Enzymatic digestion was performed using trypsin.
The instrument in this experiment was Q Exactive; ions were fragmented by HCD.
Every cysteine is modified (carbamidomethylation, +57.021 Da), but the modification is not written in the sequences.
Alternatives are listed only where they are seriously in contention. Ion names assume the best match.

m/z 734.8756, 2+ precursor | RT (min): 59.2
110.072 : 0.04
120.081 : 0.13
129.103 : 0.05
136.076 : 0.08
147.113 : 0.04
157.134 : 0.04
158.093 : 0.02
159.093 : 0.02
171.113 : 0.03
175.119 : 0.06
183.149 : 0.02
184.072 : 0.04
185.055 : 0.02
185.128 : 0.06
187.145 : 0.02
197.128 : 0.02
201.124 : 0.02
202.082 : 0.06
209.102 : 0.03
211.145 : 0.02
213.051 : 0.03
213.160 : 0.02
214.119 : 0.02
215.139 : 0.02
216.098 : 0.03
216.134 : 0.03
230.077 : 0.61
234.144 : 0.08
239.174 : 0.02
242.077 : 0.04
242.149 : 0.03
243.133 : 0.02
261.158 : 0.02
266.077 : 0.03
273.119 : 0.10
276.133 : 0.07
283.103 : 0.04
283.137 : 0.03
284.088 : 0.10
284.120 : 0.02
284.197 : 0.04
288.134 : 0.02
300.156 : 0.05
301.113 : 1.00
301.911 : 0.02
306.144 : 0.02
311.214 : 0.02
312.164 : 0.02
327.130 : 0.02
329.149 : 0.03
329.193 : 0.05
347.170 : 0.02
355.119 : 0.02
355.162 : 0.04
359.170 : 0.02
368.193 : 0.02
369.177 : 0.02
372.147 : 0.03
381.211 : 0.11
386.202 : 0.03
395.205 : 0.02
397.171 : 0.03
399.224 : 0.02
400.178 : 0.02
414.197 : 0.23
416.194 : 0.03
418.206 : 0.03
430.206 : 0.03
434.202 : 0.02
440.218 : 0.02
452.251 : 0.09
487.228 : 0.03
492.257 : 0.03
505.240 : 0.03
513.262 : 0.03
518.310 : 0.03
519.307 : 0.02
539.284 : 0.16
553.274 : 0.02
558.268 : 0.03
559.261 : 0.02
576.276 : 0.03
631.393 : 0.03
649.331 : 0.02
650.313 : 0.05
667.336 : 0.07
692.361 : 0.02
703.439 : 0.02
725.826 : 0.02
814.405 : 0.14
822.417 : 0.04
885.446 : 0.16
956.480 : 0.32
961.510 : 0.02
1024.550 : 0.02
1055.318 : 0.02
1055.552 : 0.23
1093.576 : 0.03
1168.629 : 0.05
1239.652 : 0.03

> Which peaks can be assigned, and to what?
  147.11 y1+
  234.14 y2+
  381.21 y3+
  452.25 y4+
  539.28 y5+
  667.34 y6+
  814.41 y7+
  885.45 y8+
  956.48 y9+
  1055.55 y10+
  1168.63 y11+
  1239.65 y12+
  230.08 b2+
  301.11 b3+
  414.20 b4+
  513.26 b5+
  129.10 y1-H2O+
  216.13 y2-H2O+
  649.33 y6-H2O+
  650.31 y6-NH3+
  213.05 b2-NH3+
  283.10 b3-H2O+
  284.09 b3-NH3+
  397.17 b4-NH3+
  202.08 a2+
  273.12 a3+
  386.20 a4+
  157.13 internal AL-CO
  171.11 internal VA
  185.13 internal AL
  213.16 internal LV
  216.10 internal QS
  242.15 internal VAA
  276.13 internal FQ
  284.20 internal ALV
  288.13 internal SAF-H2O
  300.16 internal DAL
  306.14 internal SAF
  347.17 internal AFQ
  399.22 internal DALV
  418.21 internal AAFQ
  434.20 internal AFQS
  120.08 imm(F)

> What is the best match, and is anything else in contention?
NDALVAAFQSAFSK
Assignment confidence: 99%